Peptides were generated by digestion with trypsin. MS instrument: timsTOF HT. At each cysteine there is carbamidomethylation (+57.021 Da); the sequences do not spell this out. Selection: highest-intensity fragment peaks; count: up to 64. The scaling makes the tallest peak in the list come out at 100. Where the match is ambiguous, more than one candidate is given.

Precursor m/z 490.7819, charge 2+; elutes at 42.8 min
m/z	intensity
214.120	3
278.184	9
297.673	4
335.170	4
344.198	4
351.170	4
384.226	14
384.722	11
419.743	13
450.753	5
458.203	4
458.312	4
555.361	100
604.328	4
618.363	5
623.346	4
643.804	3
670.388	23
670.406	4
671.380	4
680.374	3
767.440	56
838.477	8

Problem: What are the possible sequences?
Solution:
#1 AAAPDPALVR (confidence 0.99)

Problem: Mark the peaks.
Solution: 458.31: y(4)+; 555.36: y(5)+; 278.18: y(5)++; 670.39: y(6)+; 767.44: y(7)+; 384.23: y(7)++; 838.48: y(8)+; 419.74: y(8)++; 214.12: b(3)+

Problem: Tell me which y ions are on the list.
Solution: y4, y5, y6, y7 and y8.